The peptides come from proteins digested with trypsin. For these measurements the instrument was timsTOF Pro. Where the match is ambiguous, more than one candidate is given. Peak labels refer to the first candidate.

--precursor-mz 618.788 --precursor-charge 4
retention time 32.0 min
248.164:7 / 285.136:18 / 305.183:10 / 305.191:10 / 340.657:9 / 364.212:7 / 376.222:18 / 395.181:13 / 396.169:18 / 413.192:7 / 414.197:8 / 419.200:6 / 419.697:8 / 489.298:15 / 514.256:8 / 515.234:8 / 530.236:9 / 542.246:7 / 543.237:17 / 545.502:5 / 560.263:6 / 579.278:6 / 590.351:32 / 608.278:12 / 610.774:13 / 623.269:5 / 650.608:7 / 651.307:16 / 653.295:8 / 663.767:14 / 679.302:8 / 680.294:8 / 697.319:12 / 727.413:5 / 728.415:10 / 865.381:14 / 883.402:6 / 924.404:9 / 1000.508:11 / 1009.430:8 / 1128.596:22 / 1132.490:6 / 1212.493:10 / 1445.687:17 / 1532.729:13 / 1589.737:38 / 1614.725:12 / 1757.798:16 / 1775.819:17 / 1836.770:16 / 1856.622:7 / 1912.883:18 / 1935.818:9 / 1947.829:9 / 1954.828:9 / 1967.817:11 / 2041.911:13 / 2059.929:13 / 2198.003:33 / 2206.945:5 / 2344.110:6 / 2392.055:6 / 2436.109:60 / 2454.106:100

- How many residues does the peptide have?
  A total of 22 residues.

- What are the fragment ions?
  248.164 -> y2, 305.183 -> y3, 376.222 -> y4, 489.298 -> y5, 590.351 -> y6, 727.413 -> y7, 364.212 -> y7^2, 1000.508 -> y10, 1128.596 -> y11, 1445.687 -> y14, 1532.729 -> y15, 1589.737 -> y16, 1775.819 -> y17, 1912.883 -> y18, 2059.929 -> y19, 2344.110 -> y21, 413.192 -> b3, 560.263 -> b4, 697.319 -> b5, 883.402 -> b6, 1757.798 -> y17-18, 2041.911 -> y19-18, 395.181 -> b3-18, 396.169 -> b3-17, 542.246 -> b4-18, 543.237 -> b4-17, 679.302 -> b5-18, 680.294 -> b5-17, 340.657 -> b5-17^2, 865.381 -> b6-18, 1009.430 -> b8-18, 1212.493 -> b10-17, 663.767 -> b11-18^2, 2206.945 -> b20-18, 285.136 -> internal-FH, 608.278 -> internal-HFHW

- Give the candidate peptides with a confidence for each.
  QFHFHWGSSDDKGSEHTIAGTK [confident, 99%]

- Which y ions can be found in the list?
  y2, y3, y4, y5, y6, y7, y10, y11, y14, y15, y16, y17, y18, y19 and y21.

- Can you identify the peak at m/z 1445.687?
  Peak m/z 1445.687 -> y14: the last 14 residues (SDDKGSEHTIAGTK), charge 1+.